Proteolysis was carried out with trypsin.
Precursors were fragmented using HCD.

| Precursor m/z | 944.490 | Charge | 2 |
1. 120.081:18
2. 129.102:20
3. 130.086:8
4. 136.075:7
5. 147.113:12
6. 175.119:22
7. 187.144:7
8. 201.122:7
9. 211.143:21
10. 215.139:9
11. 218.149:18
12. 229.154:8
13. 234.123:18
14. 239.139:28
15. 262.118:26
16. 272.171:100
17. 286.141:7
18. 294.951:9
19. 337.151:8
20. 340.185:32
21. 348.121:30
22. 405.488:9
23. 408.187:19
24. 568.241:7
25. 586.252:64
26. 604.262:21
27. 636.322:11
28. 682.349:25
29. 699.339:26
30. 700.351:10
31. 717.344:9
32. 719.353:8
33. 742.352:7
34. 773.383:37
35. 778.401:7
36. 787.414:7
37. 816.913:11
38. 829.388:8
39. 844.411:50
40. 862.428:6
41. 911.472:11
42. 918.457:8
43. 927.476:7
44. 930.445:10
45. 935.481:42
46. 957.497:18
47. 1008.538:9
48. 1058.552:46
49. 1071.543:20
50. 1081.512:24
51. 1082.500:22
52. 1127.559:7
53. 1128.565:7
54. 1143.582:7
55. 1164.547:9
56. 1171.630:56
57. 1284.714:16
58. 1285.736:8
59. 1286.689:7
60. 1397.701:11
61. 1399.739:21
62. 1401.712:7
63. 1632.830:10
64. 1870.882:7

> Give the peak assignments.
y(1) = 147.113, y(2) = 218.149, y(6) = 636.322, y(7) = 773.383, y(8) = 844.411, y(9) = 957.497, y(10) = 1058.552, y(11) = 1171.630, y(12) = 1284.714, y(13) = 1399.739, b(5) = 604.262, b(6) = 717.344, y(1)-H2O = 129.102, y(1)-NH3 = 130.086, y(2)-NH3 = 201.122, b(2)-H2O = 239.139, b(3)-H2O = 340.185, b(5)-H2O = 586.252, b(6)-H2O = 699.339, b(16)-H2O(2+) = 862.428, a(2) = 229.154, precursor-H2O(2+) = 935.481, int LT-CO = 187.144, int LT = 215.139, int TMD = 348.121

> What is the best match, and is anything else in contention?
{"[+42.0106]-TLTMDILTLAHTSTEAK": "99%"}

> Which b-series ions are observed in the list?
b5 and b6.